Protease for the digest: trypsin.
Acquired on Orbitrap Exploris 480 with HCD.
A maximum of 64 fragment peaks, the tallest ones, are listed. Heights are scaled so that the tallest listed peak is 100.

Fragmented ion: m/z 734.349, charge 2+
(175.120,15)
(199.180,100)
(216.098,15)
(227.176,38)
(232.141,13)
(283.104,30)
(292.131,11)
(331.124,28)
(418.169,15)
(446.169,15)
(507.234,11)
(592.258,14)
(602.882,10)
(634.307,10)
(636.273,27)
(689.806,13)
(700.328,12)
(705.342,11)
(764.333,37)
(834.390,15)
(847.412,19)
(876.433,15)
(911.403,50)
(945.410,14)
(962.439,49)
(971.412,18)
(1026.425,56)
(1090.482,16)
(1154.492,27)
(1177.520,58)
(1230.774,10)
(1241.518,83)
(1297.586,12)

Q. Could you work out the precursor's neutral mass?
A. The value is 1466.683 Da, the product of (m/z − 1.00728) and 2.

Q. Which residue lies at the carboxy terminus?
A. R, arginine.

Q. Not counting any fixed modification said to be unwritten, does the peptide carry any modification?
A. Yes, this peptide has oxidation on M9.

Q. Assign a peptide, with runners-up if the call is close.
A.
1. LLSQDFQEM[Oxidation]QGR, confident, 99%

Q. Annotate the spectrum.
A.
- y1, 175.120
- a2, 199.180
- int(SQ), 216.098
- b2, 227.176
- y2, 232.141
- int(SQD), 331.124
- y4, 507.234
- y5, 636.273
- y6, 764.333
- y7, 911.403
- y8, 1026.425
- b9-H2O, 1090.482
- y9, 1154.492
- y10-CH4SO, 1177.520
- y10, 1241.518